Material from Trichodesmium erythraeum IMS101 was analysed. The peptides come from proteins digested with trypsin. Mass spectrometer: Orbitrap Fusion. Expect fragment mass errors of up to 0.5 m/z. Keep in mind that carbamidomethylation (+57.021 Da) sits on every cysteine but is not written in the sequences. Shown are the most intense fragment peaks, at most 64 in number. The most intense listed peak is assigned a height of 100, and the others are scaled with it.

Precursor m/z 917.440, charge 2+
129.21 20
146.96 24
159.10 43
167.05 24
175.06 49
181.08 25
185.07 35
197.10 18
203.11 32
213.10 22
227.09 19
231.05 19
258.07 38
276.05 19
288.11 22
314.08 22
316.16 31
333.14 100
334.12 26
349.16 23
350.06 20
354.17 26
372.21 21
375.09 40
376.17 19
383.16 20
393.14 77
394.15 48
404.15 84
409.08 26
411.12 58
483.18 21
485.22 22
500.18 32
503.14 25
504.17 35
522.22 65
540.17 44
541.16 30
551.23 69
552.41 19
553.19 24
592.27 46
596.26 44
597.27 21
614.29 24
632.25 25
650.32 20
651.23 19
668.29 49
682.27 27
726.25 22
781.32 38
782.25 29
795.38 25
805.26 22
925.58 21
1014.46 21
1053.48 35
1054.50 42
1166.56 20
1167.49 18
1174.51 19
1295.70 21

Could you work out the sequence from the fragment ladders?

Precursor: m/z 917.440; charge: 2+; neutral mass: 1832.865 Da.

y series, C-terminal residue first, counted from water plus a proton (19.018):
y1 146.96: +127.94 = K/Q
y2 333.14: +186.18 = W
y3 404.15: +71.01 = A
y4 551.23: +147.08 = F
y5 682.27: +131.04 = M
y6 795.38: +113.11 = L/I
y8 1053.48: +258.10 = perhaps E + E
y9 1166.56: +113.08 = L/I
MH+ - last y ion: 667.31 = a gap of unknown composition

b ladder, read from the N-terminal end, beginning with a proton (1.007):
b? 411.12: +410.11 = a gap of unknown composition
b? 540.17: +129.05 = E
b? 668.29: +128.12 = K/Q
b? 781.32: +113.03 = L/I

Partial sequence: [410.11 Da]E(K/Q)L[258.10 Da]LMFAW(K/Q). Each L may be isoleucine.

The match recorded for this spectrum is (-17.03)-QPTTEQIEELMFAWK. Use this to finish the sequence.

Gap 410.11 -> (-17.03)-QPTT (410.180)
Gap 258.10 -> EE (258.085)
Total: 1832.865 Da calculated, 1832.865 Da from the precursor.

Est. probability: 99%
Peak identities: 146.96: y1, 159.10: immonium W, 181.08: a2, 316.16: y2-NH3, 333.14: y2, 383.16: a4, 393.14: b4-H2O, 404.15: y3, 411.12: b4, 522.22: b5-H2O, 540.17: b5, 551.23: y4, 552.41: y4 iso1, 650.32: b6-H2O, 668.29: b6, 682.27: y5, 781.32: b7, 795.38: y6, 1053.48: y8, 1166.56: y9